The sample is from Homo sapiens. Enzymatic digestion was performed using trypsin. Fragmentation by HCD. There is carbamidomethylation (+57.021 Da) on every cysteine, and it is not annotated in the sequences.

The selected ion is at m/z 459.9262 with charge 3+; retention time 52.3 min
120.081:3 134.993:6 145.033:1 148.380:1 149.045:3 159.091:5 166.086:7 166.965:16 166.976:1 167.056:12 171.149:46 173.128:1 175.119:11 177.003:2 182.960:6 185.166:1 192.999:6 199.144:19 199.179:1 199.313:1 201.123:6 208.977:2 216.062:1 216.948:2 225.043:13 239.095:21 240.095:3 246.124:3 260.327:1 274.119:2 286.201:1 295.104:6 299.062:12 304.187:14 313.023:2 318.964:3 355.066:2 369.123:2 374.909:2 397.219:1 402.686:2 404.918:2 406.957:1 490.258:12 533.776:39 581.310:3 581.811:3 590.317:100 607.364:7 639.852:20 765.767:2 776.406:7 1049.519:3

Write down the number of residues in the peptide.
Length: 11 residues.

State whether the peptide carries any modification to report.
No, none to report.

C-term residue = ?
R (arginine).

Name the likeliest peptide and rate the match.
#1 VVLSWADYLRR	99%

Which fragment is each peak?
* 175.12 = y(1)
* 607.36 = y(4)
* 304.19 = y(4)²⁺
* 397.22 = y(6)²⁺
* 490.26 = y(7)²⁺
* 533.78 = y(8)²⁺
* 590.32 = y(9)²⁺
* 639.85 = y(10)²⁺
* 199.14 = b(2)
* 776.41 = y(6)-NH3
* 1049.52 = y(8)-NH3
* 581.31 = y(9)-H2O²⁺
* 171.15 = a(2)
* 173.13 = int LS-CO
* 201.12 = int LS
* 246.12 = int SW-CO
* 274.12 = int SW
* 159.09 = immonium W
* 581.81 = y(9)-H2O²⁺ M+1

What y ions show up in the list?
y1, y4, y6, y7, y8, y9 and y10.

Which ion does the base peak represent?
Peak m/z 590.317 -> y(9)²⁺: the last 9 residues (LSWADYLRR), charge 2+.

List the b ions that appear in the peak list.
b2.